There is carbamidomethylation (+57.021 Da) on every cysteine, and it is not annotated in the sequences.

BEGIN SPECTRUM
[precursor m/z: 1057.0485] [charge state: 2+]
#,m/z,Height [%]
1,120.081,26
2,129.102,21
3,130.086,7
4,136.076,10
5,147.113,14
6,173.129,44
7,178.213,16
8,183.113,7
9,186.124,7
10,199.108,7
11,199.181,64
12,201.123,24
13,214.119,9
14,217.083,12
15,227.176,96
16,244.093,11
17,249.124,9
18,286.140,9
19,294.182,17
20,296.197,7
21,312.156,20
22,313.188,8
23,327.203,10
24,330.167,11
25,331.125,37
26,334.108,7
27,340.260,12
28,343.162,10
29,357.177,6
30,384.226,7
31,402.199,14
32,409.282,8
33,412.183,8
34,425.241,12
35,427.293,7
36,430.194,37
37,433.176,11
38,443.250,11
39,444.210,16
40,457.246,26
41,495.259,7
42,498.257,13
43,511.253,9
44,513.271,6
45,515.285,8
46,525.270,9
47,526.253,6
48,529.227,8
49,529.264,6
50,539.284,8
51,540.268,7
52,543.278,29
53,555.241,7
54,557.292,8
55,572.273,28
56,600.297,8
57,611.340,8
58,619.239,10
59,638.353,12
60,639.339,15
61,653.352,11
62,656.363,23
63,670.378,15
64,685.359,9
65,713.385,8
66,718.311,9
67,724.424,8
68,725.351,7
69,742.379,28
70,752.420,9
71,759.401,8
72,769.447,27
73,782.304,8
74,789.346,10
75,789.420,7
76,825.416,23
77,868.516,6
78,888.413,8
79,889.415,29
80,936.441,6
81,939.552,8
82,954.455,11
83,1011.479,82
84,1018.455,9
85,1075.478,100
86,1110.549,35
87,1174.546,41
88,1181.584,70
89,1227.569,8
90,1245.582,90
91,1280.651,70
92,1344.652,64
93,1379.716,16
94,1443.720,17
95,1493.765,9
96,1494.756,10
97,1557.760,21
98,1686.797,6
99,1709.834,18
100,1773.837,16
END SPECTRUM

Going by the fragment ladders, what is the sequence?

The precursor m/z of 1057.0485 at charge 2+ translates to a neutral mass of 2112.082 Da.

y ladder as read from the C-terminus, with water plus a proton (19.018) as the base:
y1 147.113: +128.095 = K
y2 294.182: +147.069 = F
y3 457.246: +163.064 = Y
y4 572.273: +115.027 = D
y5 685.359: +113.086 = L/I
y6 742.379: +57.020 = G
y7 889.415: +147.036 = M(+15.99)
y8 1018.455: +129.040 = E
y9 1075.478: +57.023 = G
y10 1174.546: +99.068 = V
y11 1245.582: +71.036 = A
y12 1344.652: +99.070 = V
y13 1443.720: +99.068 = V
y14 1557.760: +114.040 = N
y15 1686.797: +129.037 = E
y16 1773.837: +87.040 = S
From the last y ion to the intact peptide (MH+): 339.25 = unidentified residues

b-ion ladder, read starting at the N-terminus, from a single proton (1.007):
b2 227.176: +226.169 = maybe L/I + L/I
b3 340.260: +113.084 = L/I
b4 427.293: +87.033 = S
b6 670.378: +243.085 = possibly D + Q, or E + N, or G + W
b7 769.447: +99.069 = V
b8 868.516: +99.069 = V
b9 939.552: +71.036 = A

Putting the steps together: [226.169 Da]LSENVVAVGEM[Oxidation]GLDYFK. This is not a full sequence. Any L could be I.

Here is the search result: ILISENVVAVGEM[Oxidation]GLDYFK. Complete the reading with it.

The gap of 226.169 is IL, calculated 226.168.
Calculated mass 2112.081 Da; observed 2112.082 Da.

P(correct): 0.99
Fragment assignments:
ion	m/z
imm. F	120.081
y1-H2O	129.102
y1-NH3	130.086
imm. Y	136.076
y1	147.113
int IS-CO	173.129
int IS-H2O	183.113
int NV-CO	186.124
a2	199.181
int IS	201.123
int NV	214.119
int SE	217.083
b2	227.176
int EN	244.093
int VGE	286.140
y2	294.182
int ISE-H2O	312.156
int NVV	313.188
int VAVG	327.203
int ISE	330.167
int SEN	331.125
int GEM[Oxidation]	334.108
b3	340.260
int ENV	343.162
int AVGE	357.177
int NVVA	384.226
b4-H2O	409.282
b4	427.293
int SENV	430.194
int VGEM[Oxidation]	433.176
int LISE	443.250
int ISEN	444.210
y3	457.246
y4-NH3	555.241
y4	572.273
b6-NH3	653.352
b6	670.378
y5	685.359
y6-NH3	725.351
y6	742.379
b7-NH3	752.420
b7	769.447
y7-CH4SO	825.416
b8	868.516
y7	889.415
b9	939.552
y8-CH4SO	954.455
y9-CH4SO	1011.479
y8	1018.455
y9	1075.478
y10-CH4SO	1110.549
y10	1174.546
y11-CH4SO	1181.584
y11-H2O	1227.569
y11	1245.582
y12-CH4SO	1280.651
y12	1344.652
y13-CH4SO	1379.716
y13	1443.720
y14-CH4SO	1493.765
y14-CH4SO M+1	1494.756
y14	1557.760
y15	1686.797
y16-CH4SO	1709.834
y16	1773.837